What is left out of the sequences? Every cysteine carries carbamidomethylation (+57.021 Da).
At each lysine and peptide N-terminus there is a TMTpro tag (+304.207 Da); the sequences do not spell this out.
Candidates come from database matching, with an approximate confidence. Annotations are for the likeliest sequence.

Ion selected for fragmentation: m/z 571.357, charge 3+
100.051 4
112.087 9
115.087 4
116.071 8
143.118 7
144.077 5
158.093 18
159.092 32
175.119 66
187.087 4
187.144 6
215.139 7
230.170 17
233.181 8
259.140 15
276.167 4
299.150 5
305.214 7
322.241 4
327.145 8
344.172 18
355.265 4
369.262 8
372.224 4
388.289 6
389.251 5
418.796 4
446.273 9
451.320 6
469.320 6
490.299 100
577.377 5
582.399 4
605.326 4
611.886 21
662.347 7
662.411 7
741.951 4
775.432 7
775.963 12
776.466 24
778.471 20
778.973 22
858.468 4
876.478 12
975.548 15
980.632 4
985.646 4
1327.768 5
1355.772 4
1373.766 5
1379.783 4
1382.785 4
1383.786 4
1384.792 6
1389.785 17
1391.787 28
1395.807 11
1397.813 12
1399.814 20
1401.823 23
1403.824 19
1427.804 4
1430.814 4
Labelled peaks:
- Imm-R-NH3, 112.087
- y1-NH3, 158.093
- y1, 175.119
- internal TL-CO, 187.144
- internal TL, 215.139
- y2-NH3, 259.140
- y2, 276.167
- tag ion, 305.214
- b1^2, 369.262
- y3-NH3, 372.224
- y3, 389.251
- b2^2, 418.796
- b3^2, 469.320
- y4, 490.299
- y5, 605.326
- b6^2, 611.886
- y6, 662.347
- b7^2, 662.411
- y7, 775.432
- y8-H2O, 858.468
- y8, 876.478
- y9, 975.548
Putative peptide: KVTLGDTLTR (very strong)
Modifications: only the fixed ones
Elemental formula: C63[13C]14H136N16[15N]4O22
Calculated mass: 1711.0489 Da
Bond coverage: 9 of 9
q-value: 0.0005
Precursor neutral mass: 1711.049 Da
Order taken from the database: none

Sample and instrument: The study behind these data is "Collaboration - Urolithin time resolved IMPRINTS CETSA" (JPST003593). The sample derives from Homo sapiens. Conditions of this sample: strain: HEK293; material: cells; fraction: 18. Protein cleavage by trypsin. Tandem mass spectra were obtained on Q Exactive by means of HCD fragmentation.